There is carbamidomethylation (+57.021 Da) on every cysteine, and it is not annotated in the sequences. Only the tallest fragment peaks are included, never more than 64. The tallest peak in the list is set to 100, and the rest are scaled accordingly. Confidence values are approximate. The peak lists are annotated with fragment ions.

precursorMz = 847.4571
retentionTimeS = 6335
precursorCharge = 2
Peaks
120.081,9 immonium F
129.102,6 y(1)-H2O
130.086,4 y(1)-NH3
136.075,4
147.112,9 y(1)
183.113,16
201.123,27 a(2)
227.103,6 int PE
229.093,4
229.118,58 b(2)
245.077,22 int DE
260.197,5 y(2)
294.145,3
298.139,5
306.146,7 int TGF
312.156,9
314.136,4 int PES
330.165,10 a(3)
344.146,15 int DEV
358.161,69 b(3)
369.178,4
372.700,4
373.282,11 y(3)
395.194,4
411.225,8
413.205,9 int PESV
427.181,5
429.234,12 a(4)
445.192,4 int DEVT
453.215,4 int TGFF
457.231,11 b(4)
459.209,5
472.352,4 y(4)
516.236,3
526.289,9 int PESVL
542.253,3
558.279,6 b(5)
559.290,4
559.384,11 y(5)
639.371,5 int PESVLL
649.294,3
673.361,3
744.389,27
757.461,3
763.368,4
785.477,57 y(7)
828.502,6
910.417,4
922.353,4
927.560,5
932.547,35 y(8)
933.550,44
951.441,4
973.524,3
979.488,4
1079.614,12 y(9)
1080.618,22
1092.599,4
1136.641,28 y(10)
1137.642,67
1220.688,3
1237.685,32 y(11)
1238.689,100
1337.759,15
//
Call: LDEVTGFFPESVLLK
Estimated confidence: secure
Precursor error: +1.3 ppm | Backbone bonds with an ion: 12 of 14 | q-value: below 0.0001 | Organism: Pisum sativum | Precursor neutral mass: 1692.900 Da

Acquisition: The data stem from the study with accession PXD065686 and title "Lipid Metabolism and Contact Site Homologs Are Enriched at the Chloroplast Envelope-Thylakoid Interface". The sample comes from Lathyrus oleraceus. Conditions of this sample: material: chloroplast membrane fraction; extract: sucrose gradient membrane fraction, in-gel tryptic digest. Digestion enzyme: trypsin. Which instrument? Orbitrap Eclipse.